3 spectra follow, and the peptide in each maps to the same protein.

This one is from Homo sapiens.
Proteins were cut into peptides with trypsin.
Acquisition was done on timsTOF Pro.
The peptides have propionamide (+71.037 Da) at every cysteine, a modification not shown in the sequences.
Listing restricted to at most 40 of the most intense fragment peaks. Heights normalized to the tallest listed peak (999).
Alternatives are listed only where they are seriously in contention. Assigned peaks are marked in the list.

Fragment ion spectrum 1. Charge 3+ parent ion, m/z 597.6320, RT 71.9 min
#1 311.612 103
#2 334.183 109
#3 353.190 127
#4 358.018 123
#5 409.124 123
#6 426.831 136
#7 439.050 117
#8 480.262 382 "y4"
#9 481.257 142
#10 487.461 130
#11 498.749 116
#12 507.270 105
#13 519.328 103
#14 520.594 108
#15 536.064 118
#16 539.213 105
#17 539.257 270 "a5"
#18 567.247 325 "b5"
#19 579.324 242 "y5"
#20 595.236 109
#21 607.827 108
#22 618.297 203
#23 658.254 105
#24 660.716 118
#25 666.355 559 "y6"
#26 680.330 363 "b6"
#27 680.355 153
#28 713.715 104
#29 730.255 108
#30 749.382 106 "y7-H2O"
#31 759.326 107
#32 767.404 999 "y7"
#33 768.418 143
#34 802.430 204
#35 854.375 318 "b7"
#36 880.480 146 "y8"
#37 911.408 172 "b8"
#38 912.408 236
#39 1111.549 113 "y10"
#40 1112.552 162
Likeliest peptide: SHDNIICGITSVAFSR
Estimated confidence: 0.99

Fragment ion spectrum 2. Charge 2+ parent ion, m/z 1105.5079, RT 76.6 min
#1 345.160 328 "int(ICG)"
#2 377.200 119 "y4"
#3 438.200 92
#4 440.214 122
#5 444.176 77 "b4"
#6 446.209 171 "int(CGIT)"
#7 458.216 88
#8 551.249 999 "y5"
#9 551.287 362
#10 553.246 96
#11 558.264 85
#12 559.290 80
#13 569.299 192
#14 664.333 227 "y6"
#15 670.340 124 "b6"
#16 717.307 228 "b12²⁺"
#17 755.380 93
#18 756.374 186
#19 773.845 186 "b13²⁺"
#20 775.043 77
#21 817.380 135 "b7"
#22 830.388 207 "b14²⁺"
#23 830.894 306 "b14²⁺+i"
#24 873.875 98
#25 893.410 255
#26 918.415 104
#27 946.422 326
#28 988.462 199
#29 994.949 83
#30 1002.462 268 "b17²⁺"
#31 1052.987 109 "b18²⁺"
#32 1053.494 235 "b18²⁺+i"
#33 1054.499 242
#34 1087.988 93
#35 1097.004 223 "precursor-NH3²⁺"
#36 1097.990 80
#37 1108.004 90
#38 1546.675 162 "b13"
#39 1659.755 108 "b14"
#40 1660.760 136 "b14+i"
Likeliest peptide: ADQELLM[Oxidation]YSHDNIICGITS
Estimated confidence: 0.99

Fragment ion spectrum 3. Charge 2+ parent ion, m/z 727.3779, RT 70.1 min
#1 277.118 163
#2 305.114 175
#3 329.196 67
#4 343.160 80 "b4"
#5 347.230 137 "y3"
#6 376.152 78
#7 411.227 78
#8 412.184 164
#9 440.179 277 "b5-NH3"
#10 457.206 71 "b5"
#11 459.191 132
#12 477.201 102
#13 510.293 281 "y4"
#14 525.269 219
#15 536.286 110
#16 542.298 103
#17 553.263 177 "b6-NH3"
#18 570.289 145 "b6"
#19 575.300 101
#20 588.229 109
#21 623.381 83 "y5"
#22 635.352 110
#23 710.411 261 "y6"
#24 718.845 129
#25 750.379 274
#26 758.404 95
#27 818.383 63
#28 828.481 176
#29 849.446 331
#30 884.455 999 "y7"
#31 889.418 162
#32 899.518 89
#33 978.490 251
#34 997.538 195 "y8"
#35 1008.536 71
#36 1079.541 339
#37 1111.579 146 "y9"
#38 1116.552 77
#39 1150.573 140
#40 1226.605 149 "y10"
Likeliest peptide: GGLDNICSIYSLK
Estimated confidence: 0.99

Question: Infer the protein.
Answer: Guanine nucleotide-binding protein G(I)/G(S)/G(T) subunit beta-2 (GNB2, P62879).

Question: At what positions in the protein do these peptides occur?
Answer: GGLDNICSIYSLK (115-127), ADQELLMYSHDNIICGITS (257-275), SHDNIICGITSVAFSR (265-280).

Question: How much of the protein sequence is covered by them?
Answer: Coverage 11% (37/340 residues).